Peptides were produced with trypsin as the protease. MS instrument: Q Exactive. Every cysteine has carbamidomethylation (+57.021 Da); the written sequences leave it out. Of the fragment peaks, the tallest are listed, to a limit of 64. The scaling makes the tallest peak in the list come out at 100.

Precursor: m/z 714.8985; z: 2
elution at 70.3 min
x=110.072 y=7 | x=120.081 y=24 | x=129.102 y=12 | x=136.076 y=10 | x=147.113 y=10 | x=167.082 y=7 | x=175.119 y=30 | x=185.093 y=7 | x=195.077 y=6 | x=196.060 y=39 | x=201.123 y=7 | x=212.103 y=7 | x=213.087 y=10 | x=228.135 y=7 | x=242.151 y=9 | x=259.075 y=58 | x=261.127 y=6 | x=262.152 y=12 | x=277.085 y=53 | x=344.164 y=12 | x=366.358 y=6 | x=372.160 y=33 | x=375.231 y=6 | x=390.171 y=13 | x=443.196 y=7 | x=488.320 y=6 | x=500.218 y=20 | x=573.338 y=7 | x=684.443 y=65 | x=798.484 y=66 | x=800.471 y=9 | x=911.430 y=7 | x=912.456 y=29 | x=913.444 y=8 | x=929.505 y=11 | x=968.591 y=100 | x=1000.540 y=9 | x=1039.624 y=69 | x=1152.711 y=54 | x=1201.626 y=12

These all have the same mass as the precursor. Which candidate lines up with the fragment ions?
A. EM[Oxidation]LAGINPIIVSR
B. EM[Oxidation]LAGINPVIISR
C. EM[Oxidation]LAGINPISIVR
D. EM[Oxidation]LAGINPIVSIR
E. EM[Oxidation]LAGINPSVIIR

B

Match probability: 0.99
What each peak is: 968.59 (y9) | 1039.62 (y10) | 798.48 (y7) | 684.44 (y6) | 259.08 (b2-H2O) | 1152.71 (y11) | 277.09 (b2) | 372.16 (b3-H2O) | 175.12 (y1) | 500.22 (b5-H2O) | 390.17 (b3) | 262.15 (y2) | 213.09 (b2-CH4SO) | 242.15 (int. LAG) | 201.12 (int. IS) | 443.20 (b4-H2O) | 228.14 (int. IN) | 212.10 (int. NP) | 261.13 (int. M[Oxidation]L) | 375.23 (y3) | 488.32 (y4)